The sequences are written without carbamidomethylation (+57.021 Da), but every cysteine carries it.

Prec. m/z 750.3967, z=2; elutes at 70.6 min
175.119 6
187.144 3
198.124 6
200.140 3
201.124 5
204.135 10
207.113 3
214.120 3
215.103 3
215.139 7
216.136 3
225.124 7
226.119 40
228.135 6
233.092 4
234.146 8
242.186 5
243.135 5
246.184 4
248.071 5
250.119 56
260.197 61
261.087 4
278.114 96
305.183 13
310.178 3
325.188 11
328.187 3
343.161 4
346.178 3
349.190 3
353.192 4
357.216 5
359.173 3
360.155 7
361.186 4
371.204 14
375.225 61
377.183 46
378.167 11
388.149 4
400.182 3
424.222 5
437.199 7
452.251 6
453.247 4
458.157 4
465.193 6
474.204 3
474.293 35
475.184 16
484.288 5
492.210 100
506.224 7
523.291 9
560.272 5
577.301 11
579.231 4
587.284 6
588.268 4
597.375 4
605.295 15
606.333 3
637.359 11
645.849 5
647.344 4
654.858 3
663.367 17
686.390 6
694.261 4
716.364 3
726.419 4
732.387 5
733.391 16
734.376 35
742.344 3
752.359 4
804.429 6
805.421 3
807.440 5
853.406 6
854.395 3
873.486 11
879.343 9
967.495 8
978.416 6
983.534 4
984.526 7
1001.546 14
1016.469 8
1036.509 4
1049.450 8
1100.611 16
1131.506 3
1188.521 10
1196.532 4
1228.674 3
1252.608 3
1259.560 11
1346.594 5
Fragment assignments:
- y2, 234.146
- y3, 371.204
- y4, 484.288
- y5, 597.375
- y6, 726.419
- y7, 873.486
- y8, 1001.546
- y9, 1100.611
- y10, 1228.674
- y11++, 663.367
- b4, 400.182
- y2-H2O, 216.136
- y3-H2O, 353.192
- y8-H2O, 983.534
- y8-NH3, 984.526
- y10-NH3++, 606.333
- y11-NH3++, 654.858
Candidates, best first: {"SSPQVQFELLHSK": 0.90}
PTMs: none
Bond coverage: 10 of 12
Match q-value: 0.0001

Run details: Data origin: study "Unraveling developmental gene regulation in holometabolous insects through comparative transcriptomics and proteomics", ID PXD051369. organism=Bombyx mori. Experimental condition: material: whole animal; time: pupa, day 3 post-pupation; stage: pupa. Digestion enzyme: trypsin. MS/MS on Orbitrap Exploris 480, fragmentation by HCD.